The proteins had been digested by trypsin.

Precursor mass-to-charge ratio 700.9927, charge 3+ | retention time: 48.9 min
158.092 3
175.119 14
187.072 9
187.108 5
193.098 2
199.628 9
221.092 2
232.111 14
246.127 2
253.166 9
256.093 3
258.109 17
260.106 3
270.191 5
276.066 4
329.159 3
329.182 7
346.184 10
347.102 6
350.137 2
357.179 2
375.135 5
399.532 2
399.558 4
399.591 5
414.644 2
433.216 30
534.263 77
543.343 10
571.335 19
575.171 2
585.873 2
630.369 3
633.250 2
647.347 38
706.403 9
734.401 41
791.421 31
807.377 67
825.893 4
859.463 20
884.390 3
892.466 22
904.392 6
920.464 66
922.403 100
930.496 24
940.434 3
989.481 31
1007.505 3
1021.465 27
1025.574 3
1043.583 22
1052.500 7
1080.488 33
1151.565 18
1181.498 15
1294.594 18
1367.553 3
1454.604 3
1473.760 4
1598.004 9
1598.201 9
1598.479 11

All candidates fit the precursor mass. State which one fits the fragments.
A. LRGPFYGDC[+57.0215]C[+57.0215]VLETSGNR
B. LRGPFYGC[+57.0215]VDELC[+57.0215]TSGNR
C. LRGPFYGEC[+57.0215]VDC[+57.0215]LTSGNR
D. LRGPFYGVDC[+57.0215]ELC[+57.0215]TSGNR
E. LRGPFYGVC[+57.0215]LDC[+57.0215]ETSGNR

Option C. Matched b and y ion counts: 9 for A, 11 for B, 18 for C, 11 for D and 9 for E.

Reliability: 99%
Peak assignments: y_8 at 922.403; y_5 at 534.263; y_7 at 807.377; b_8 at 920.464; b_6 at 734.401; y_6 at 647.347; b_9 at 1080.488; b_7 at 791.421; y_4 at 433.216; y_9 at 1021.465; a_8 at 892.466; b_5 at 571.335; b_11 at 1294.594; y_10 at 1181.498; internal C[+57.0215]V-CO at 232.111; y_1 at 175.119; a_5 at 543.343; y_3 at 346.184; a_6 at 706.403; b_2-NH3 at 253.166; internal GE at 187.072; a_9 at 1052.500; internal GEC[+57.0215] at 347.102; y_8-H2O at 904.392; internal C[+57.0215]VD at 375.135; b_2 at 270.191; internal DC[+57.0215] at 276.066; y_12 at 1367.553; y_3-NH3 at 329.159; b_12 at 1454.604; y_1-NH3 at 158.092; internal C[+57.0215]V at 260.106; internal YGE at 350.137; internal YG at 221.092; internal YG-CO at 193.098